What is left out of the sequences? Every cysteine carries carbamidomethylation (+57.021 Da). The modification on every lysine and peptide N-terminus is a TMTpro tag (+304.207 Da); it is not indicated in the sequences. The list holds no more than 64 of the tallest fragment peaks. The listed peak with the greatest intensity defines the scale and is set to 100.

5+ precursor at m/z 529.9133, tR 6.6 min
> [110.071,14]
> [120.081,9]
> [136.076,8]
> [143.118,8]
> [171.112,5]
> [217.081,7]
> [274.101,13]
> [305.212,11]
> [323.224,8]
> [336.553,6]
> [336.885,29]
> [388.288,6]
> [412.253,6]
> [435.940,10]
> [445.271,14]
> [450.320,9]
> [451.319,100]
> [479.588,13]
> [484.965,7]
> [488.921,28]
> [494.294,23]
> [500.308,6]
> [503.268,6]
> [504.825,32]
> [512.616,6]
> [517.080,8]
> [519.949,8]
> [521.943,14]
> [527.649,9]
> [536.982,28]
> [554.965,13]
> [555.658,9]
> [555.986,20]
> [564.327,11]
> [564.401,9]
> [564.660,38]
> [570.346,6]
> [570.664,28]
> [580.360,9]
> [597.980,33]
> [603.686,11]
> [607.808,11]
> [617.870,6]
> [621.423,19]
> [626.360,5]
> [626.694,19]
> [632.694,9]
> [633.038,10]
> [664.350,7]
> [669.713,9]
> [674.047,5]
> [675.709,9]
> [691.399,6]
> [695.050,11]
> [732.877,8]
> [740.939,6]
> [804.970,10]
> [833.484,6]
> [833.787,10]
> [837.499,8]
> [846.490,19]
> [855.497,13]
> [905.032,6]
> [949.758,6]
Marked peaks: 451.319: y1; 504.825: b3++; 336.885: b3+++; 536.982: b8+++; 570.664: b9+++; 494.294: b7+++; 621.423: y3; 846.490: b9-H2O++; 445.271: b6+++; 855.497: b9++; 274.101: int SEG; 305.212: cleaved tag; 603.686: b10+++; 804.970: b8++; 675.709: b12+++; 120.081: immonium F; 632.694: b11+++; 564.401: y2; 143.118: int GL-CO; 837.499: y5; 217.081: int SE; 412.253: b5+++; 905.032: b10++; 617.870: b5++; 740.939: b7++; 171.112: int GL
Possible identities:
1. RKDPEVFQTVSEGLK [99%]
Modified residues: only the fixed ones
Calculated mass: 2644.5370 Da
Precursor error: -2.6 ppm
Cleavages seen: 11 of 14
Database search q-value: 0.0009
Protein: EH domain-containing protein 3 (EHD3, Q9NZN3)
Residues: 12-26
Taxon: Homo sapiens

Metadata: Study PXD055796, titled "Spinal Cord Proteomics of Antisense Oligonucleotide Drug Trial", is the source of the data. Sample: Homo sapiens. Experimental condition: run type: fraction series; material: spinal cord tissue; extract: high-pH reversed-phase peptide fraction; fraction: 05. The proteins were cleaved with trypsin. MS2 spectra: HCD, acquired on Orbitrap Astral.